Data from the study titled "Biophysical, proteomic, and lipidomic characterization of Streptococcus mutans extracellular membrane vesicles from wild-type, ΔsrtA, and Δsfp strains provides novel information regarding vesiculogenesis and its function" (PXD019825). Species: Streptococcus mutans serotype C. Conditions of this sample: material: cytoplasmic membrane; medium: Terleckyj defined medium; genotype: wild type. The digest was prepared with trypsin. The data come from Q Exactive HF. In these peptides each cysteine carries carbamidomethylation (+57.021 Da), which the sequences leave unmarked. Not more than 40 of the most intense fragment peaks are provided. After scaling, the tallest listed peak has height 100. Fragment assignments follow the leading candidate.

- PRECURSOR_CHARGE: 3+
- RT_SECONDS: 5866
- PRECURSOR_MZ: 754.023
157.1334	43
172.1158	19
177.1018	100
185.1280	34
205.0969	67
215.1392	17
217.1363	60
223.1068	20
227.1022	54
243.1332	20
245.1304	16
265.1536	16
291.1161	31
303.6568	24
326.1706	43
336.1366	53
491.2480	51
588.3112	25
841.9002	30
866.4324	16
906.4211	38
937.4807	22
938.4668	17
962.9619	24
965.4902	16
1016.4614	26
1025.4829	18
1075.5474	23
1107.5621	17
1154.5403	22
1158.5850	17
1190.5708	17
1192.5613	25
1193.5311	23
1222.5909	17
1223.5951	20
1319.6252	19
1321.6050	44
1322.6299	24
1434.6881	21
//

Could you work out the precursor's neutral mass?
In daltons, 2259.047, from (m/z − 1.00728) × 3.

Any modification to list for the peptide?
Modifications to report: none.

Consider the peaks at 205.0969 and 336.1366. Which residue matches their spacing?
Peak-to-peak difference 131.0397; matches methionine (M), residue mass 131.0405.

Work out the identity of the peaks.
177.10 -> a2; 205.10 -> b2; 265.15 -> y2; 326.17 -> int(PEV); 336.14 -> b3; 491.25 -> y4; 841.90 -> y14++; 906.42 -> y15++; 962.96 -> y16++; 1075.55 -> y9; 1190.57 -> y10; 1319.63 -> y11

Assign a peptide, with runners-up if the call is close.
GFMIESYLEDGRQDKPEVF
Posterior probability: 99%
Close rivals: none

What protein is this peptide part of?
Phospho-2-dehydro-3-deoxyheptonate aldolase (IGS65_009270, A0AAX1K274), residues 298 to 316.

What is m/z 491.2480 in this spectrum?
mz=491.2480; ion=y4; description=the last 4 residues (PEVF), charge 1+

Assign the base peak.
Identity of m/z 177.1018: a2 - the first 2 residues (GF), charge 1+, minus CO.